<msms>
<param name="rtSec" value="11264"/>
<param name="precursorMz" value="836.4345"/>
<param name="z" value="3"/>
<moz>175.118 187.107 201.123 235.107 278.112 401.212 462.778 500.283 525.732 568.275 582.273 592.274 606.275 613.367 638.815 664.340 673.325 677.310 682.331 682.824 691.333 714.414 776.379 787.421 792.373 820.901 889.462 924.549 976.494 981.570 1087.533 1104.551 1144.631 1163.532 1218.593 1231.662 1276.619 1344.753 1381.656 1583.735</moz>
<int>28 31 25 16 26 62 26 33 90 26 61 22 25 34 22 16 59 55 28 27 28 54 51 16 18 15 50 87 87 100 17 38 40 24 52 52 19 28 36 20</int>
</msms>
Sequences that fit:
  [Carbamidomethyl]-APVGSSNHNEILSYGPLTLVPER (confidence 35%)
  APVGSSNH[Carbamidomethyl]NEILSYGPLTLVPER (confidence 20%)
  APVGSSNHNE[Carbamidomethyl]ILSYGPLTLVPER (confidence 5%)
  something unlisted (confidence 40%)
The fragments leave the site open.
Measured neutral mass: 2506.282 Da
Ion assignments for the first candidate:
981.57 y9
525.73 b10²⁺
924.55 y8
401.21 y3
582.27 b11²⁺
673.33 b13-H2O²⁺
714.41 y6
1231.66 y11
1144.63 y10
613.37 y5
500.28 y4
175.12 y1
1344.75 y12
682.33 b13²⁺
462.78 y8²⁺
201.12 internal LS
1163.53 b11
638.82 b12²⁺
1583.74 b15
1276.62 b12
792.37 b15²⁺

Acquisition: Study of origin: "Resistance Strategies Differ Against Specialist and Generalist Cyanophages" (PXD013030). Digested with trypsin. Instrument: Q Exactive (fragmentation by HCD).